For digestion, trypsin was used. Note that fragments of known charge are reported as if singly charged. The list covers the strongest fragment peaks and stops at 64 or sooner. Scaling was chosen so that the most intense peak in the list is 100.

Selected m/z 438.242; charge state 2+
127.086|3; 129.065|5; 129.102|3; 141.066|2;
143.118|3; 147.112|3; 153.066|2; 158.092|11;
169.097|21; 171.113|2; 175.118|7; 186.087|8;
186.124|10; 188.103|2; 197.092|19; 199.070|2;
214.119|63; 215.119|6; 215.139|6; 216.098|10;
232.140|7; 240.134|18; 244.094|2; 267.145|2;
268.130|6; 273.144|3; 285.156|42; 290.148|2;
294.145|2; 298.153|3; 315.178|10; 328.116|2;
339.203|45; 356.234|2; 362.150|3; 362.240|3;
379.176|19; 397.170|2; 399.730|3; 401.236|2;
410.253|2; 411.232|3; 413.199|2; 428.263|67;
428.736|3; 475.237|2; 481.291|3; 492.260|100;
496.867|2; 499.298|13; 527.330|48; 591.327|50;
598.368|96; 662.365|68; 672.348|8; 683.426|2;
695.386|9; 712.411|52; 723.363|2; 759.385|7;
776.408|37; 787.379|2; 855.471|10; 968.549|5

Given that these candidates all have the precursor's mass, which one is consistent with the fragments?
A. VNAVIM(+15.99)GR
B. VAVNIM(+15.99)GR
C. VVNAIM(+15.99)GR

A. b and y ions with a match: 9 for A, 6 for B and 5 for C.

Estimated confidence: 99%
Assigned peaks:
y4 492.260
y6-CH4SO 598.368
y6 662.365
y4-CH4SO 428.263
b2 214.119
y7-CH4SO 712.411
y5 591.327
y5-CH4SO 527.330
b3 285.156
y7 776.408
y3 379.176
b2-NH3 197.092
y1-NH3 158.092
a2 186.124
y3-CH4SO 315.178
internal-NA 186.087
y2 232.140
y7-NH3 759.385
y1 175.118
b3-NH3 268.130
b2 M+1 215.119
internal-AV-CO 143.118
y3-NH3 362.150
internal-AV 171.113
y4-NH3 475.237
b3-H2O 267.145